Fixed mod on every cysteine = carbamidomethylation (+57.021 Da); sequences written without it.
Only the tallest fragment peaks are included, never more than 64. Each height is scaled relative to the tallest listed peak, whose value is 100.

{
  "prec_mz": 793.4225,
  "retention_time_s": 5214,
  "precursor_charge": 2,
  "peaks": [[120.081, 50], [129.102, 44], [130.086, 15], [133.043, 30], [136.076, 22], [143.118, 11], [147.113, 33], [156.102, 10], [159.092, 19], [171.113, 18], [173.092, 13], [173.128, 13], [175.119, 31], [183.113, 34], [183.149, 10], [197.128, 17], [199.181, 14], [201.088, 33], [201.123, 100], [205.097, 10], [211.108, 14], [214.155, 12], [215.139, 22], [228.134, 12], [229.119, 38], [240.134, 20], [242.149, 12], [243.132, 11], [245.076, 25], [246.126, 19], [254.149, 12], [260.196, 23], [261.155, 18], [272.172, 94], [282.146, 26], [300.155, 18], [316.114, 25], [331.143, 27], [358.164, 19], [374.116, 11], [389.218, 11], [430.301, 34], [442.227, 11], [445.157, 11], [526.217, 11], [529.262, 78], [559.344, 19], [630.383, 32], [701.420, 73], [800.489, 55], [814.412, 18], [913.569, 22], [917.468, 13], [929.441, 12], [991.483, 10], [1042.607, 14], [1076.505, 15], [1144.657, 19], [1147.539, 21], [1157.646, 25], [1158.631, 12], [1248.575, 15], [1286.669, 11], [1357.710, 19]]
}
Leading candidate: EVAEDELVAAEGLLK - 0.99
Modified residues: none
Chemical formula: C69H116N16O26
Backbone bonds with an ion: 12 of 14
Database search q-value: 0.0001
Source protein: Laminin subunit alpha-2 (Lama2, Q60675)
Location: 1734-1748
Taxon: Mus musculus
Observed mass: 1584.830 Da
Order not shown by the fragments: E1-V2, G12-L13
Fragment ions:
| m/z | ion |
|---|---|
| 129.10 | y1-H2O |
| 130.09 | y1-NH3 |
| 147.11 | y1 |
| 201.12 | a2 |
| 211.11 | b2-H2O |
| 229.12 | b2 |
| 242.15 | internal-VAA |
| 260.20 | y2 |
| 282.15 | b3-H2O |
| 300.16 | b3 |
| 316.11 | internal-AED |
| 374.12 | internal-EDE |
| 430.30 | y4 |
| 445.16 | internal-AEDE |
| 526.22 | b5-H2O |
| 559.34 | y5 |
| 630.38 | y6 |
| 701.42 | y7 |
| 800.49 | y8 |
| 913.57 | y9 |
| 1042.61 | y10 |
| 1157.65 | y11 |
| 1286.67 | y12 |
| 1357.71 | y13 |

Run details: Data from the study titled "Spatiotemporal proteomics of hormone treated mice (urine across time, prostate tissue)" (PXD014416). The specimen is from Mus musculus. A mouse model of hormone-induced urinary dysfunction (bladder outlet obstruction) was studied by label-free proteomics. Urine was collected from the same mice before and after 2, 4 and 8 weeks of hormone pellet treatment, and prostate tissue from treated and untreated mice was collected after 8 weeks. Sample details: material: prostate; treatment: untreated; time: 8 weeks. The sample was digested using trypsin. Acquisition details: instrument Q Exactive, fragmentation HCD.